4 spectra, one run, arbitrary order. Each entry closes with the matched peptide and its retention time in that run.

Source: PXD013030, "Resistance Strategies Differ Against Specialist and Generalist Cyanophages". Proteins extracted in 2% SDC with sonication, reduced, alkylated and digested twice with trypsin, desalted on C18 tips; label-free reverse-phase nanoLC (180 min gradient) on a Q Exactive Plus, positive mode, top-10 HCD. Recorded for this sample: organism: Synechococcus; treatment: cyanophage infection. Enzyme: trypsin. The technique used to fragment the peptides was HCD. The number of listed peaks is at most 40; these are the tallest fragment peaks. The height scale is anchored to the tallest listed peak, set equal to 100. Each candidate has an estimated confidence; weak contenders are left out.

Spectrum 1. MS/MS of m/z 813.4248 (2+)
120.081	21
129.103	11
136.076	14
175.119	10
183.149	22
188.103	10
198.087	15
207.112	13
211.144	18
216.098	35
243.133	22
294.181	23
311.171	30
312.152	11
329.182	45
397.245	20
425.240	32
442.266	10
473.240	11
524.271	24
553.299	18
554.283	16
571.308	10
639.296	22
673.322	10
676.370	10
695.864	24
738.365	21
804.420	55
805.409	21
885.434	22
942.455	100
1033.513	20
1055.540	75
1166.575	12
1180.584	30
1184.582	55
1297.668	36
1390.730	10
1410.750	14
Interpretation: QSLLELGFVDTEFK
Estimated confidence: firm, 99%
Lower-ranked matches: none
Annotated peaks:
942.455	y8+
1055.540	y9+
804.420	parent-H2O++
1184.582	y10+
329.182	b3+
1297.668	y11+
216.098	b2+
425.240	b4-NH3+
311.171	b3-H2O+
524.271	y4+
294.181	y2+
639.296	y5+
243.133	internal LE
885.434	y7+
120.081	imm(F)
738.365	y6+
553.299	b5-H2O+
554.283	b5-NH3+
198.087	b2-H2O+
1410.750	y12+
1166.575	y10-H2O+
129.103	y1-H2O+
312.152	b3-NH3+
571.308	b5+
188.103	a2+
442.266	b4+
RT (min): 209.0

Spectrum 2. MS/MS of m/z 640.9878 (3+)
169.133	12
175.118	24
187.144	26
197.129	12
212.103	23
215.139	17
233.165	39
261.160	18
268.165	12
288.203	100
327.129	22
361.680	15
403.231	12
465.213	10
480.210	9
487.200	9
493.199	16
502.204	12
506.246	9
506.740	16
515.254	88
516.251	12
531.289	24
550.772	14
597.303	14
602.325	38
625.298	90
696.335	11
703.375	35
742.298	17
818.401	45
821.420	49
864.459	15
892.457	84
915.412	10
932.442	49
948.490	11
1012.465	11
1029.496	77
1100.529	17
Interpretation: KEGYFPVAPNDTAQDIR
Estimated confidence: firm, 99%
Lower-ranked matches: none
Annotated peaks:
288.203	y2+
625.298	b5+
515.254	y9++
892.457	b8+
1029.496	y9+
932.442	y8+
821.420	b7+
818.401	y7+
602.325	y5+
703.375	y6+
531.289	y4+
175.118	y1+
212.103	internal PN
327.129	internal PND
1100.529	y10+
506.740	y9-NH3++
361.680	b6++
864.459	a8+
550.772	y10++
597.303	a5+
169.133	internal PV-CO
197.129	internal PV
268.165	internal PVA
403.231	y3+
1012.465	y9-NH3+
915.412	y8-NH3+
465.213	internal GYFP
506.246	y9-H2O++
RT (min): 123.4

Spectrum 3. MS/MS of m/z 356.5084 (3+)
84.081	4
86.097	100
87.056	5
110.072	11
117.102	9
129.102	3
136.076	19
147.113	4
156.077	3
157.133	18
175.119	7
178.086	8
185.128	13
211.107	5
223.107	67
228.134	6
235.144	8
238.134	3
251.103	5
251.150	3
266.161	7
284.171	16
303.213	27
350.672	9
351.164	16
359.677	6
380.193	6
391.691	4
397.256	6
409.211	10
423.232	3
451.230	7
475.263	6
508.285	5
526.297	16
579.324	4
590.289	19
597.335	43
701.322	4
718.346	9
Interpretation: SYVQDGN(+0.98)KR
Estimated confidence: firm, 98%
Lower-ranked matches: none
Annotated peaks:
223.107	a2+
303.213	y2+
590.289	y5+
136.076	imm(Y)
351.164	y6-NH3++
409.211	y7++
350.672	y6-H2O++
718.346	y6+
175.119	y1+
475.263	y4+
359.677	y6++
251.103	b2+
701.322	y6-NH3+
84.081	imm(K-NH3)
238.134	y4++
RT (min): 44.0

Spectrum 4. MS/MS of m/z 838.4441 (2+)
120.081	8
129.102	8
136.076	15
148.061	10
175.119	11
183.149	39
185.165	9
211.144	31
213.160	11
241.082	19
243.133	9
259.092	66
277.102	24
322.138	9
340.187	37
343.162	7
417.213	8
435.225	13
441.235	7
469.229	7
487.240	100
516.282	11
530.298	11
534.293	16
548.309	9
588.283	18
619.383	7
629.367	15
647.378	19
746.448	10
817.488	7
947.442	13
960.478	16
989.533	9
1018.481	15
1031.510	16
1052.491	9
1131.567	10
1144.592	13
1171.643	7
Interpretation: LVTYGIVAGDVTPIEE
Estimated confidence: firm, 99%
Lower-ranked matches: none
Annotated peaks:
487.240	y4+
259.092	y2-H2O+
183.149	internal PI-CO
340.187	internal PIE
211.144	internal PI
277.102	y2+
647.378	b6+
588.283	y5+
534.293	b5+
629.367	b6-H2O+
136.076	imm(Y)
435.225	internal TYGI
516.282	b5-H2O+
213.160	b2+
148.061	y1+
746.448	b7+
989.533	b10+
185.165	a2+
322.138	internal TYG
243.133	internal IE
441.235	internal TPIE
1171.643	b12-H2O+
343.162	internal VAGD
469.229	y4-H2O+
817.488	b8+
619.383	a6+
RT (min): 185.3